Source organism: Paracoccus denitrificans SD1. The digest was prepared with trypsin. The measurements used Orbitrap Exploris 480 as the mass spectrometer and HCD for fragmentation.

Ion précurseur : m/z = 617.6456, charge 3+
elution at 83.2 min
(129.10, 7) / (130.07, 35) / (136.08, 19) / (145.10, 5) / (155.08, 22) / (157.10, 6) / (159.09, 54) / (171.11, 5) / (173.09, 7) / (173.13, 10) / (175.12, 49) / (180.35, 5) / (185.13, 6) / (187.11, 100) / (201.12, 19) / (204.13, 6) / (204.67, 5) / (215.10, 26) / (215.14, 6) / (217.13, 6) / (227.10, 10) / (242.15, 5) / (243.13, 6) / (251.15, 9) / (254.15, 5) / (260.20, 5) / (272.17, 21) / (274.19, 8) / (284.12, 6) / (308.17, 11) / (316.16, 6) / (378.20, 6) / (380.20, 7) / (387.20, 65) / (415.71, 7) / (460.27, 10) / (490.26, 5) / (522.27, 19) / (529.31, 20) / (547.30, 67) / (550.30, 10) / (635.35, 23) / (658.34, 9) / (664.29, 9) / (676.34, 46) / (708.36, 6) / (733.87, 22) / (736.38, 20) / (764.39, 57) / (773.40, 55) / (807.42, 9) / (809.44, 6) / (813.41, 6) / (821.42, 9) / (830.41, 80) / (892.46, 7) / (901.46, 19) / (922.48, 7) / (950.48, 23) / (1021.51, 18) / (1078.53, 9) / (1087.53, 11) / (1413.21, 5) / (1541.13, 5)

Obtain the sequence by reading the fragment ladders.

The precursor m/z of 617.6456 at charge 3+ translates to a neutral mass of 1849.915 Da.

y ladder as read from the C-terminus, with water plus a proton (19.018) as the base:
y1 175.12: +156.10 = R
y2 274.19: +99.07 = V
y3 460.27: +186.08 = W
y4 547.30: +87.03 = S
y5 676.34: +129.04 = E
y6 773.40: +97.06 = P
y7 830.41: +57.01 = G
y8 901.46: +71.05 = A
y9 1087.53: +186.07 = W
How far from the last y ion to MH+? 763.39 = a stretch that the mass alone does not identify

Beginning at a proton (1.007), read the b ions from the N-terminus:
b2 215.10: +214.09 = a gap that may be D + V (this step gives no order)
b 522.27: +307.17 = a stretch that the mass alone does not identify
b 635.35: +113.08 = L/I
b 764.39: +129.04 = E
b 950.48: +186.09 = W
b 1021.51: +71.03 = A
b 1078.53: +57.02 = G

These singly charged ions give only part of the sequence: <gap 214.09><gap 307.17>LEWAGPESWVR. L = Leu or Ile.

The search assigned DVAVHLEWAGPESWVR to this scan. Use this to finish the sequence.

DV accounts for the 214.09 gap (calc. 214.095).
AVH accounts for the 307.17 gap (calc. 307.164).
Whole peptide: calculated 1849.911 Da, measured 1849.915.

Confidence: firm
Explained peaks: 175.12 is y1, 274.19 is y2, 460.27 is y3, 547.30 is y4, 676.34 is y5, 773.40 is y6, 387.20 is y6++, 830.41 is y7, 415.71 is y7++, 901.46 is y8, 1087.53 is y9, 733.87 is y12++, 215.10 is b2, 522.27 is b5, 635.35 is b6, 764.39 is b7, 950.48 is b8, 1021.51 is b9, 1078.53 is b10, 658.34 is y5-H2O, 378.20 is y6-H2O++, 187.11 is a2, 922.48 is a8, 155.08 is internal-GP, 171.11 is internal-VA, 215.14 is internal-LE-CO, 227.10 is internal-PE, 243.13 is internal-LE, 251.15 is internal-HL, 284.12 is internal-GPE, 308.17 is internal-AVH, 380.20 is internal-HLE, 159.09 is immonium W